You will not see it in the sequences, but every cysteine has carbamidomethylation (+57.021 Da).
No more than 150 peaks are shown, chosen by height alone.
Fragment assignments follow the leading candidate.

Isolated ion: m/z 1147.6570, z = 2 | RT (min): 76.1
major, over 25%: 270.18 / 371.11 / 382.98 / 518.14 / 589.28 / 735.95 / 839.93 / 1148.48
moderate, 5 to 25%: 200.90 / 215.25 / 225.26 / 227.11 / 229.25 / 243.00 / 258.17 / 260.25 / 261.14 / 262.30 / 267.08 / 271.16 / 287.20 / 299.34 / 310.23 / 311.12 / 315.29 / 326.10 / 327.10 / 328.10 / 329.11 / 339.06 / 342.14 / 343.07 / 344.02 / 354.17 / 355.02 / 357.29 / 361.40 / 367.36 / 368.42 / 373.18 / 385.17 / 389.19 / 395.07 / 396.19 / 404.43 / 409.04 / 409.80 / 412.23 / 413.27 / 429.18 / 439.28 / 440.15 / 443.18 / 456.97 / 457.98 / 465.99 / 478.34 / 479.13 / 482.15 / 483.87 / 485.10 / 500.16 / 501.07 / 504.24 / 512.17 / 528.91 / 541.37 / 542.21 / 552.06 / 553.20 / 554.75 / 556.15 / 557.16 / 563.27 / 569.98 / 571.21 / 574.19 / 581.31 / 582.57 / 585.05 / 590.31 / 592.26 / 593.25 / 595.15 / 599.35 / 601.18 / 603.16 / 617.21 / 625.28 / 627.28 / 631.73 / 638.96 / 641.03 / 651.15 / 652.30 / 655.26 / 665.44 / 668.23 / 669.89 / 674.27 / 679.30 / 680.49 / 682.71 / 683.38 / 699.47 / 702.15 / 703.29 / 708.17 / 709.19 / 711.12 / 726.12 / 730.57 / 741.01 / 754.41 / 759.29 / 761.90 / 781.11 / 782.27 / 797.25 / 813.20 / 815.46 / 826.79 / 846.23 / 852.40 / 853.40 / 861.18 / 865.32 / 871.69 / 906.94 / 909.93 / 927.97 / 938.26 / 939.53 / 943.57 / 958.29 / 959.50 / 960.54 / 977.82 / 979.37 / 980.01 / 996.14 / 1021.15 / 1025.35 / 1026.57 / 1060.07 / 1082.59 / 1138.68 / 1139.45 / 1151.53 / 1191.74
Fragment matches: 389.19 (y3 +ELK); 518.14 (y4 +E); 589.28 (y5 +A); 702.15 (y6 +L); 815.46 (y7 +L); 270.18 (b3 +GVI); 382.98 (b4 +I); 655.26 (b8); 627.28 (a8); 1138.68 (p-H2O++); 703.29 (y6 isotope)
Putative peptide: GVIITGGGALLNGLDQLLAEELK
Confidence: high
Close rivals: n/a
Chemical formula: C102H176N26O33
Theoretical neutral mass: 2293.2893 Da
Share of listed intensity explained: 11%
Protein's organism: Bacillus subtilis
Precursor neutral mass: 2293.299 Da

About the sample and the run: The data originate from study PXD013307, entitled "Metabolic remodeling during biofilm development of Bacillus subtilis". Species sampled: Bacillus subtilis subsp. subtilis NCIB 3610 = ATCC 6051 = DSM 10. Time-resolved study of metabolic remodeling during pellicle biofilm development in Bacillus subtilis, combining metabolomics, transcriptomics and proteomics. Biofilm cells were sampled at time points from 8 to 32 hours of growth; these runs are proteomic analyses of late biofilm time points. Recorded for this sample: strain: NCIB 3610; material: pellicle biofilm cells; time: 32 h. Proteins were cut into peptides with trypsin. Fragmentation was carried out by HCD. Fragments were measured at unit resolution, so match them within 0.5 m/z.